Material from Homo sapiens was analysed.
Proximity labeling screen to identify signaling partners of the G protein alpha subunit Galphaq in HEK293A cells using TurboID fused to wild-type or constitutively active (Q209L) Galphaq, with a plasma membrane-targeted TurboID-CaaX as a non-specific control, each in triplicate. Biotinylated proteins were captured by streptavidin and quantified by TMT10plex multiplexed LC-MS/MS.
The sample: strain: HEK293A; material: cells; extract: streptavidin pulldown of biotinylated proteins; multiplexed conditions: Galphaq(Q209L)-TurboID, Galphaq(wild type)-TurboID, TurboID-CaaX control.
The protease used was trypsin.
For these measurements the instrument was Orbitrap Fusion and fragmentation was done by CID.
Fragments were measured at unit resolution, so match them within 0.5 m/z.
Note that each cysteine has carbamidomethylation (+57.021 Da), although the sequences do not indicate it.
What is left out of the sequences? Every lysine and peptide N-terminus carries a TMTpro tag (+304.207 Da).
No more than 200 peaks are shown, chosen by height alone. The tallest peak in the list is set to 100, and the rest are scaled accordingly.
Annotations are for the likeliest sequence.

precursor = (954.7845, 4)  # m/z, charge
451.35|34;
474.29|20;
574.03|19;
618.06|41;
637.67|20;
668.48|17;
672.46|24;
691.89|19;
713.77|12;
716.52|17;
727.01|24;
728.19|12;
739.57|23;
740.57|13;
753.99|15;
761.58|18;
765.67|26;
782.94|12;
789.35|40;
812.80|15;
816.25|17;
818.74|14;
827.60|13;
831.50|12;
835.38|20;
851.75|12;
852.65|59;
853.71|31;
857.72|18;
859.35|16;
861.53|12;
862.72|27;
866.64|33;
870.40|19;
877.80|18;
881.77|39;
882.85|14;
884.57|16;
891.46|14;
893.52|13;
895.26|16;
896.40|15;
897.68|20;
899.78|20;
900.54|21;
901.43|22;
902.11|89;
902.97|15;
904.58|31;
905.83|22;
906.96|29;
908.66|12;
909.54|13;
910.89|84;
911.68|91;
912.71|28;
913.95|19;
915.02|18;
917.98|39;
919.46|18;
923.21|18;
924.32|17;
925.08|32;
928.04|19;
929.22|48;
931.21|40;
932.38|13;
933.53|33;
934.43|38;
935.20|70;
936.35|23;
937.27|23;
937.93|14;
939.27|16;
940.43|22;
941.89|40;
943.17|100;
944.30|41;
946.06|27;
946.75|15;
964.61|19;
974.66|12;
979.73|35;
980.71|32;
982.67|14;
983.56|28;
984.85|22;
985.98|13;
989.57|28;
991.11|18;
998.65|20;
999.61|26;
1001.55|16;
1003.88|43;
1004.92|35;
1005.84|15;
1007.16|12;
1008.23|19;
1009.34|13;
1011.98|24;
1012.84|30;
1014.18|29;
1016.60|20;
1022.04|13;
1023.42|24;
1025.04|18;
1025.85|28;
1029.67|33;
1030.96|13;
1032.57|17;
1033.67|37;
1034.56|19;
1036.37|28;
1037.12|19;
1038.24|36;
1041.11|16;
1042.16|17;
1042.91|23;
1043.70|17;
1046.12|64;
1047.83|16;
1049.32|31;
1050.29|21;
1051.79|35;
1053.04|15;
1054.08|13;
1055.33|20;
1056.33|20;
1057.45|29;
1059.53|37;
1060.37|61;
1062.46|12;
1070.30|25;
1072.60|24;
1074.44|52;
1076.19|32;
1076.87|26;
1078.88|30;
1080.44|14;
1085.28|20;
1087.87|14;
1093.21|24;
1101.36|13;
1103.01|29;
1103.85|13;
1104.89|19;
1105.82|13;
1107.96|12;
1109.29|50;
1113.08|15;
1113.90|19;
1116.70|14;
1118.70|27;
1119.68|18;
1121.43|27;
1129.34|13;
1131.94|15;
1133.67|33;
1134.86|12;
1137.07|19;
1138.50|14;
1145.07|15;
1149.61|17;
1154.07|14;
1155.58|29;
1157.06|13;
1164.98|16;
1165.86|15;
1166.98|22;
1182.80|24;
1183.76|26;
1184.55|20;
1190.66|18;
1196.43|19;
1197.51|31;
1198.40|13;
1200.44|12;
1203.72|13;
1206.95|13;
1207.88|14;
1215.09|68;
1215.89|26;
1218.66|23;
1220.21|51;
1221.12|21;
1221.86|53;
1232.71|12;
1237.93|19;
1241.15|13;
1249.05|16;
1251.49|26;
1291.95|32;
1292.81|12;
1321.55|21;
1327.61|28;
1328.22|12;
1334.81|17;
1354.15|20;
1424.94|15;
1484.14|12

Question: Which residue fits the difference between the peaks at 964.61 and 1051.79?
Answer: With a residue mass of 87.03, serine (S) matches the gap of 87.18.

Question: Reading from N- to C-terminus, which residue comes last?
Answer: R (arginine).

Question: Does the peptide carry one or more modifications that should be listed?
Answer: Modifications to report: none.

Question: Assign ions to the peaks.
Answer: y5 at 964.61 | y6 at 1051.79 | y14²⁺ at 979.73 | y15²⁺ at 1059.53 | y16²⁺ at 1109.29 | y17²⁺ at 1182.80 | y19²⁺ at 1291.95 | b3 at 668.48 | b5 at 852.65 | b15²⁺ at 998.65 | y8 or y20²⁺ at 1327.61 | b5 iso1 at 853.71

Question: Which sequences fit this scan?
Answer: TVYALPTIAFAFVCHPSVLPIYSELKDR, 99%

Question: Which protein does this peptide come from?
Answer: Sodium-coupled neutral amino acid symporter 1 (SLC38A1, Q9H2H9), residues 275 to 302.

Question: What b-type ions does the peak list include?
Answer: b3, b5 and b15.